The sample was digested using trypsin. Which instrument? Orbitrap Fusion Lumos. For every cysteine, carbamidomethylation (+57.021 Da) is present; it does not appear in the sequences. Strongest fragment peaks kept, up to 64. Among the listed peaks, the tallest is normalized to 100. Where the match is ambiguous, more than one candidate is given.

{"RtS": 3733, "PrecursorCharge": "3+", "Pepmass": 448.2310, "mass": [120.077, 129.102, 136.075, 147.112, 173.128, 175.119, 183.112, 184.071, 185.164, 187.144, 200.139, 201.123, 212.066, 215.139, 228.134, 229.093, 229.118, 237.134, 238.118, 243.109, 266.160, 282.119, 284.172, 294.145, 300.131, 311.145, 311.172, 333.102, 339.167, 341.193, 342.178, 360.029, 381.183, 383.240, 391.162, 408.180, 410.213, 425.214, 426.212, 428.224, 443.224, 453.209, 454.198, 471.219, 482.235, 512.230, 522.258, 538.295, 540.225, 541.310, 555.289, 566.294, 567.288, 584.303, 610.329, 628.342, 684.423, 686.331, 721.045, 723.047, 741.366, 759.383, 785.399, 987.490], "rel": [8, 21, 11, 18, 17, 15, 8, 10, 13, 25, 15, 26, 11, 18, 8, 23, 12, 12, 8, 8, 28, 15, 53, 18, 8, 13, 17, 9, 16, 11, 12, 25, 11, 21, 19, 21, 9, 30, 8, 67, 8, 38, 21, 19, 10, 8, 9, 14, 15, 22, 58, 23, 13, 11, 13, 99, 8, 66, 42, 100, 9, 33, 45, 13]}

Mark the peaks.
147.11 y1+ +K, 284.17 y2+ +H, 341.19 y3+ +G, 428.22 y4+ +S, 541.31 y5+ +I, 628.34 y6+ +S, 759.38 y7+ +M, 987.49 y9+ +DL, 243.11 b2+ +QN, 471.22 b4+ +ID, 584.30 b5+ +L, 129.10 y1-H2O+, 266.16 y2-H2O+, 410.21 y4-H2O+, 610.33 y6-H2O+, 741.37 y7-H2O+, 339.17 b3-NH3+, 453.21 b4-H2O+, 454.20 b4-NH3+, 566.29 b5-H2O+, 282.12 internal SGH

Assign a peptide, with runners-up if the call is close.
* QNIDLMSISGHK | 0.99
Probable second peptide in the scan: NNLTIVMGDVHK (3+, m/z 447.57): 229.09 b2+, 342.18 b3+, 383.24 y3+, 443.22 b4+, 555.29 y5+, 686.33 y6+, 785.40 y7+